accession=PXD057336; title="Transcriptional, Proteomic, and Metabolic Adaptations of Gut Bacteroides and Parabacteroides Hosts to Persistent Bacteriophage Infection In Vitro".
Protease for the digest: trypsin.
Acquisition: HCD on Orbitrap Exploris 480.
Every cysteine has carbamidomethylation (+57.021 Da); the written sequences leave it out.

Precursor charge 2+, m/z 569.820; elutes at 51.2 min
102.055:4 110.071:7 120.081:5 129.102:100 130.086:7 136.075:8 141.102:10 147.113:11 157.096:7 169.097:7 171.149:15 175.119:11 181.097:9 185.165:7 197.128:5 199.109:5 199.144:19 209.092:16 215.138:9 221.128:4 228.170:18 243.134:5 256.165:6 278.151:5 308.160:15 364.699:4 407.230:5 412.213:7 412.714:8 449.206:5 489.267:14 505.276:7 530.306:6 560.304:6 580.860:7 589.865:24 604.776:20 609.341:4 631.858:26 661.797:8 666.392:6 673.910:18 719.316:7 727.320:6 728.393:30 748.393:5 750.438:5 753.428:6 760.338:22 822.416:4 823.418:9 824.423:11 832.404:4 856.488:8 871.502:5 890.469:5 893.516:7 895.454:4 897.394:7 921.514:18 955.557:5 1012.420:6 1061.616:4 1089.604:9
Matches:
* (-17.03)-QRELVLNQR [90%]
PTMs: cyclisation to pyroglutamate on the N-terminus
Bonds covered: 3 of 8
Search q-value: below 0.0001
Source protein: Ribonuclease Y (rny, A0A139KXS6)
Position in protein: 111-119
Neutral mass: 1137.625 Da
Residues whose order the peaks leave open: Q1-R2, E3-V5, L6-Q8
Peak labels:
* 175.119 = y1
* 530.306 = y4
* 871.502 = y7
* 102.055 = imm(E)
* 609.341 = b5
Probably co-isolated: GVVMNPVDHPMGGGEGR, 3+, precursor 570.27. Ions: b2 157.096, b3 256.165, y8 760.338, y9 897.394, y10 1012.420